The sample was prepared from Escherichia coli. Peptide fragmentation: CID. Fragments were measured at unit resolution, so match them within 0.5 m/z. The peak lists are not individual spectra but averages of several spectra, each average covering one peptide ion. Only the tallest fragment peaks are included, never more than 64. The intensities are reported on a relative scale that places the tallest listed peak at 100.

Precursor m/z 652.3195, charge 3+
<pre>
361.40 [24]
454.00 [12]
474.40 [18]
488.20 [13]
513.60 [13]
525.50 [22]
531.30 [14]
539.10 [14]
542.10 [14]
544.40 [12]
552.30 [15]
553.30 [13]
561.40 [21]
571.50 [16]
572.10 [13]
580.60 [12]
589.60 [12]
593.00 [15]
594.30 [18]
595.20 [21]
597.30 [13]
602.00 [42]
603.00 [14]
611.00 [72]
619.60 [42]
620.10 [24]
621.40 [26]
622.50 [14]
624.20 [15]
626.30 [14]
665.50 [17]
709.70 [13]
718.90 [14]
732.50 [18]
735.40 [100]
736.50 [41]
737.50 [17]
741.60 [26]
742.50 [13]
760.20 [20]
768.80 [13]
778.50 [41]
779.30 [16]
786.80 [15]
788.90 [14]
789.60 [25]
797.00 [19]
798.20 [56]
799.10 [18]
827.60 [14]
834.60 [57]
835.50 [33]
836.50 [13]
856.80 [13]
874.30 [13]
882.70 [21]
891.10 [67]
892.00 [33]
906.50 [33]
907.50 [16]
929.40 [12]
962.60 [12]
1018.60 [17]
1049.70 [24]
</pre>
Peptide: SREEYLQSQVNM[Oxidation]LWR
Reliability: very high
Elemental formula: C84H131N25O27S
Calculated monoisotopic mass: 1953.9367 Da
Intensity explained: 55%
Backbone bonds with an ion: 11 of 14
Source protein: Uncharacterized protein YcgB (ycgB, P29013)
Position in protein: 204-218
Species: Escherichia coli
Order not shown by the fragments: S1-R2, E3-Y5
Assignments: y2 at 361.40; b7++ at 454.00; y3 at 474.40; y8++ at 525.50; b9++ at 561.40; y9++ at 589.60; b10-H2O++ at 602.00; b10++ at 611.00; y4 at 621.40; y4 M+1 at 622.50; b5 at 665.50; y5 at 735.40; y5 M+1 at 736.50; b12++ at 741.60; b6 at 778.50; b13++ at 798.20; y6 at 834.60; y6 M+1 at 835.50; y13++ at 856.80; b14++ at 891.10; b7 at 906.50; b7 M+1 at 907.50; y7 at 962.60; y8 at 1049.70